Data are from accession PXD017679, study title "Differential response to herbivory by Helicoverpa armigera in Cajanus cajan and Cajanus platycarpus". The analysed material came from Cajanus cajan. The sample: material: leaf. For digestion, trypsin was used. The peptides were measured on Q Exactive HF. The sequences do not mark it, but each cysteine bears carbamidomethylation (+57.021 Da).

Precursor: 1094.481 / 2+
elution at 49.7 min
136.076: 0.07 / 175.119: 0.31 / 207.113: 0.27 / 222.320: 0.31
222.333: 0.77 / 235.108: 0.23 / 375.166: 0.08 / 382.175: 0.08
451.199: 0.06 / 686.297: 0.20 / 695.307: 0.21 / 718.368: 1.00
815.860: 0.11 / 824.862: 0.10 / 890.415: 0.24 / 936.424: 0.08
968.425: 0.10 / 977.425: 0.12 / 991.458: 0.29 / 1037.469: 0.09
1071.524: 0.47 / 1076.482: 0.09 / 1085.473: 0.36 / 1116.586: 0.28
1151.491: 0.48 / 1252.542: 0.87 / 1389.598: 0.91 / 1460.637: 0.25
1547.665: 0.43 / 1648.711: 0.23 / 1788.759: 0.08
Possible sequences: {"AYFSATSAHTCTGDGNAMVAR": 0.99}
Modified residues: only the fixed ones | Elemental formula: C90H138N28O32S2 | Calculated mass: 2186.9473 Da | Share of listed intensity explained: 78% | Backbone bonds with an ion: 12 of 20 | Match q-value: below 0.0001 | Precursor neutral mass: 2186.947 Da
Fragment ions: 175.12 is y1, 718.37 is y7, 890.42 is y9, 991.46 is y10, 1151.49 is y11, 1252.54 is y12, 1389.60 is y13, 695.31 is y13++, 1460.64 is y14, 1547.67 is y15, 1648.71 is y16, 824.86 is y16++, 977.43 is y19++, 235.11 is b2, 382.18 is b3, 936.42 is b9, 1037.47 is b10, 686.30 is y13-H2O++, 815.86 is y16-H2O++, 1788.76 is y18-H2O, 968.43 is y19-H2O++, 451.20 is b4-H2O, 207.11 is a2, 1085.47 is precursor-H2O++, 136.08 is immonium Y